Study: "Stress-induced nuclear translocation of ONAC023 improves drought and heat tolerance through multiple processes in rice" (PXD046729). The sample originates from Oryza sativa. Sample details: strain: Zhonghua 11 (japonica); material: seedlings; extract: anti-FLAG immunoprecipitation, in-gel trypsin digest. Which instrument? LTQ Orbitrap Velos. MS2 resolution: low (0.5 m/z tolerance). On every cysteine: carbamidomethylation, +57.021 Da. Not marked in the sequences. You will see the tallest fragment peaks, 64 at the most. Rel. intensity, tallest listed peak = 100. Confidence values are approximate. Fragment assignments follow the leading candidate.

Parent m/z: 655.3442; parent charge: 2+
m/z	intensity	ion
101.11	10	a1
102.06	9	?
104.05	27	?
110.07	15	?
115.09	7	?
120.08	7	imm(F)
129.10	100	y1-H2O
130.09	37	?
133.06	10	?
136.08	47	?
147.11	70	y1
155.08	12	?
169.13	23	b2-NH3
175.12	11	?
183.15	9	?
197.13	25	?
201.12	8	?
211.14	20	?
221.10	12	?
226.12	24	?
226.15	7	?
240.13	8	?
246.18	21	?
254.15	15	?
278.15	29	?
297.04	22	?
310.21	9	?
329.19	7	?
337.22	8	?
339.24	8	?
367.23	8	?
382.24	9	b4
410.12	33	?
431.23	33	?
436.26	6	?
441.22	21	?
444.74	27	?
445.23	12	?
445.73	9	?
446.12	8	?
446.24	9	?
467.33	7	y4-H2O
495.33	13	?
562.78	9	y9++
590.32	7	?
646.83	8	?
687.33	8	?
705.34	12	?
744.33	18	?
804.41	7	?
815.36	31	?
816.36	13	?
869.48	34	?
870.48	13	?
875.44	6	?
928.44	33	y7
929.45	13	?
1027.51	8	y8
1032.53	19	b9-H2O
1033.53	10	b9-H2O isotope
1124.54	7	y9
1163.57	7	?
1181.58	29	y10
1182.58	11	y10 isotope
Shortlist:
* KGPVFT[Phospho]DPKLK	0.99
Mods: phosphorylation on T6 | Theoretical neutral mass: 1308.6843 Da | Mass error: -8.0 ppm | Matched intensity: 32% | Order not fixed by the main ion series: F5-L10